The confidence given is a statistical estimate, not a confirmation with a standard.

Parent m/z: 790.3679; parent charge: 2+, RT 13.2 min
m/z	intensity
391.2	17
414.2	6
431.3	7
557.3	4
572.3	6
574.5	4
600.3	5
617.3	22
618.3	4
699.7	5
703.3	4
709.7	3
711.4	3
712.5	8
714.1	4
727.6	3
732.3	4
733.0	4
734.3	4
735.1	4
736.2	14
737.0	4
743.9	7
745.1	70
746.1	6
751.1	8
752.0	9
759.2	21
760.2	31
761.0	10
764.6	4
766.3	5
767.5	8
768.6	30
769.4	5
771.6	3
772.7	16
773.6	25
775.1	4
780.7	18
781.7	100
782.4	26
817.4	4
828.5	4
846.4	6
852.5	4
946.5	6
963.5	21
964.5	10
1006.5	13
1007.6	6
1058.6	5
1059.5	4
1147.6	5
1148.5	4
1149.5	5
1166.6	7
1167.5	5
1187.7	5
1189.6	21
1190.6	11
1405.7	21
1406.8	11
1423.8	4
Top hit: VGTRC[Carbamidomethyl]C[Carbamidomethyl]TKPESER - 99%
Error: -1.9 ppm; Matched intensity: 45%; Cleavages seen: 7 of 12; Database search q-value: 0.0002; From protein: Albumin (ALB, P02769); Position in protein: 456-468; Organism: Bos taurus; Observed mass: 1578.721 Da
Assignments:
391.2	17	y3
414.2	6	b4
431.3	7	?
557.3	4	b5-NH3
572.3	6	?
574.5	4	?
600.3	5	y5-NH3
617.3	22	y5
618.3	4	y5 13C
699.7	5	?
703.3	4	?
709.7	3	?
711.4	3	?
712.5	8	y11^2
714.1	4	?
727.6	3	?
732.3	4	?
733.0	4	?
734.3	4	b6
735.1	4	?
736.2	14	?
737.0	4	?
743.9	7	?
745.1	70	?
746.1	6	?
751.1	8	?
752.0	9	?
759.2	21	?
760.2	31	?
761.0	10	?
764.6	4	?
766.3	5	?
767.5	8	?
768.6	30	?
769.4	5	?
771.6	3	?
772.7	16	?
773.6	25	?
775.1	4	?
780.7	18	?
781.7	100	p-H2O^2
782.4	26	?
817.4	4	b7-H2O
828.5	4	y7-H2O
846.4	6	y7
852.5	4	?
946.5	6	b8-NH3
963.5	21	b8
964.5	10	b8 13C
1006.5	13	y8
1007.6	6	y8 13C
1058.6	5	?
1059.5	4	?
1147.6	5	?
1148.5	4	?
1149.5	5	y9-NH3
1166.6	7	y9
1167.5	5	y9 13C
1187.7	5	?
1189.6	21	b10
1190.6	11	b10 13C
1405.7	21	b12
1406.8	11	b12 13C
1423.8	4	y11

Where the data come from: The origin of the sample is Staphylococcus aureus. Sample conditions: genotype: srtA deletion; treatment: albumin bait; extract: albumin pull-down. The protease here was trypsin. The fragmentation method was CID, and the measurements were made on LTQ Orbitrap Elite. Fragment masses are of low resolution, good to about 0.5 m/z.